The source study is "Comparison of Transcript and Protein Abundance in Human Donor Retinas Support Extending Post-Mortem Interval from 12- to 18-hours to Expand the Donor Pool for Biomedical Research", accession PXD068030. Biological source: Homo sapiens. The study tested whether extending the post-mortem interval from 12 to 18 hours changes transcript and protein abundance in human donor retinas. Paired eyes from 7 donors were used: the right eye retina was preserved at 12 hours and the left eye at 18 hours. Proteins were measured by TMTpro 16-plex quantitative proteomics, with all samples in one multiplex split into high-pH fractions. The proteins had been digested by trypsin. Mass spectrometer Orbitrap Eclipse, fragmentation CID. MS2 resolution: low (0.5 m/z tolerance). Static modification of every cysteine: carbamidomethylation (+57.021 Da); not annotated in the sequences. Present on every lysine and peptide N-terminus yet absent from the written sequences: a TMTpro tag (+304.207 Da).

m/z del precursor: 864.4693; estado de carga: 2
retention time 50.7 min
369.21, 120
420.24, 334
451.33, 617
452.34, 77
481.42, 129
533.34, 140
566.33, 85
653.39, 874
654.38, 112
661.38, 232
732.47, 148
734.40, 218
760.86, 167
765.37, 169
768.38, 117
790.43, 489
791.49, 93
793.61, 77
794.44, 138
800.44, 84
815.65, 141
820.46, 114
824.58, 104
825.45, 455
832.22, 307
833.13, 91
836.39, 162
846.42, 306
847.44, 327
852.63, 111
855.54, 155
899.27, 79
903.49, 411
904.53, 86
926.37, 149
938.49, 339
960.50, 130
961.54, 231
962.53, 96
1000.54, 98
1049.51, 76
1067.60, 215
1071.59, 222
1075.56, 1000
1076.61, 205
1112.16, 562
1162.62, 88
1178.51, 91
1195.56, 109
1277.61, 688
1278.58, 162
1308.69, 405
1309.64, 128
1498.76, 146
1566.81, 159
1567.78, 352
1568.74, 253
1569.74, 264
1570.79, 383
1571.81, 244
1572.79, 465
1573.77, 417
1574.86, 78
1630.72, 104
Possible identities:
1. DLQELGDSDK | 0.99
Elemental formula: C61[13C]14H124N14[15N]4O27
Calculated mass: 1726.9234 Da
Backbone bonds with an ion: 9 of 9
Protein: Neural cell adhesion molecule L1 (L1CAM, P32004)
Residues: 559-568
Peak identities:
* 420.24 = b1
* 451.33 = y1
* 452.34 = y1+i
* 533.34 = b2
* 566.33 = y2
* 653.39 = y3
* 654.38 = y3+i
* 661.38 = b3
* 768.38 = y4
* 790.43 = b4
* 791.49 = b4+i
* 825.45 = y5
* 855.54 = prec-18(2+)
* 903.49 = b5
* 904.53 = b5+i
* 938.49 = y6
* 960.50 = b6
* 1049.51 = y7-18
* 1067.60 = y7
* 1075.56 = b7
* 1076.61 = b7+i
* 1162.62 = b8
* 1178.51 = y8-17
* 1195.56 = y8
* 1277.61 = b9
* 1278.58 = b9+i
* 1308.69 = y9
* 1309.64 = y9+i